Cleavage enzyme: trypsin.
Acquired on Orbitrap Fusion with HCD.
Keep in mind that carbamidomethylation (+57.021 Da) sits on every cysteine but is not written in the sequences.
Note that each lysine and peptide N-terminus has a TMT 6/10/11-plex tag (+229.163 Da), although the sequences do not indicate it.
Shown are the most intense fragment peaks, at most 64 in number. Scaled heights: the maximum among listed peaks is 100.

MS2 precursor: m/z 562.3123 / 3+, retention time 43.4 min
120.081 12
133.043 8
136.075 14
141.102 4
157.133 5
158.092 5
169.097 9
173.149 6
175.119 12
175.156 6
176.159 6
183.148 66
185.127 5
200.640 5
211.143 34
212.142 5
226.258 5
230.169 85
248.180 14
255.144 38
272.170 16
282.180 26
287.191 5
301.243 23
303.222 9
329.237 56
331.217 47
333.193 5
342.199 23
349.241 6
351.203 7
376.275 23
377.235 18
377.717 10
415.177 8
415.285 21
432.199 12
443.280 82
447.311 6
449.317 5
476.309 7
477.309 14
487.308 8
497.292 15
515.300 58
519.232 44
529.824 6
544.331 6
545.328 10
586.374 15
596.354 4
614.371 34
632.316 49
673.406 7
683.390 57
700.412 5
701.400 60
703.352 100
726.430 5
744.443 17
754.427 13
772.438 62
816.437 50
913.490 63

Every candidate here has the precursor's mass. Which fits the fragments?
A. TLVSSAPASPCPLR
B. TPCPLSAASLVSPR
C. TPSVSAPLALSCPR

It is C, TPSVSAPLALSCPR.

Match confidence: very strong, 99%
Assigned peaks:
175.119 y1
272.170 y2
432.199 y3
519.232 y4
632.316 y5
703.352 y6
816.437 y7
913.490 y8
331.217 b1
515.300 b3
614.371 b4
701.400 b5
772.438 b6
158.092 y1-NH3
255.144 y2-NH3
415.177 y3-NH3
497.292 b3-H2O
596.354 b4-H2O
683.390 b5-H2O
754.427 b6-H2O
303.222 a1
487.308 a3
586.374 a4
673.406 a5
744.443 a6
141.102 internal-AP-CO
157.133 internal-LA-CO
169.097 internal-AP
183.148 internal-PL-CO
185.127 internal-LA
211.143 internal-PL
282.180 internal-APL
133.043 immonium C(cam)
230.169 intact tag